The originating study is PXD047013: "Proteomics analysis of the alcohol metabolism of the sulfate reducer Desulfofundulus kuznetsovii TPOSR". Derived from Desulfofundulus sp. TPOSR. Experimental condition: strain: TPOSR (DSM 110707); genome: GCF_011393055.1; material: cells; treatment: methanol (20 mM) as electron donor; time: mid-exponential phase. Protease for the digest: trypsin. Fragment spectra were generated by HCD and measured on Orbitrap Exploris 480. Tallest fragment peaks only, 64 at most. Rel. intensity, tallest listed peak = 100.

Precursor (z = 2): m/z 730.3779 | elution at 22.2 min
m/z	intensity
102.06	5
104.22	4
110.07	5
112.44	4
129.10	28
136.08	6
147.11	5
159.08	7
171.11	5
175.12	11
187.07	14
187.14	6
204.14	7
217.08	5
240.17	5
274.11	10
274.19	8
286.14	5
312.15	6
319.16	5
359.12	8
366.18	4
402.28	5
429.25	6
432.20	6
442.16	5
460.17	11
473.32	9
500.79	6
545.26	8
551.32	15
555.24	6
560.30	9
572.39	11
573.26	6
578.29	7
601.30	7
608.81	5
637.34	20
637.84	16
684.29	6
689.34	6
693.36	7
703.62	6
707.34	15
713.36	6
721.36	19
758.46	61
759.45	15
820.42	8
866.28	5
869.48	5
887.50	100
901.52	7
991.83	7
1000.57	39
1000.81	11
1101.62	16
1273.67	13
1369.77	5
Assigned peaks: 175.12: y1 +R | 274.19: y2 +V | 402.28: y3 +K | 473.32: y4 +A | 572.39: y5 +V | 758.46: y7 +GE | 887.50: y8 +E | 1000.57: y9 +I | 500.79: y9 2+ | 1101.62: y10 +T | 551.32: y10 2+ | 1273.67: y12 +GD | 637.34: y12 2+ | 187.07: b2 +GE | 359.12: b4 +GD | 460.17: b5 +T | 573.26: b6 +I | 869.48: y8-H2O | 442.16: b5-H2O | 555.24: b6-H2O | 684.29: b7-H2O | 159.08: a2 | 545.26: a6 | 721.36: prec-H2O 2+ | 171.11: internal-VA | 217.08: internal-DT | 274.11: internal-GDT | 102.06: E immonium
Match: GEGDTIEGEVAKVR, very strong
Mods: none
Theoretical neutral mass: 1458.7314 Da
Precursor error: +6.7 ppm
Cleavages seen: 10 of 13
Order not shown by the fragments: G1-E2, G3-D4, G8-E9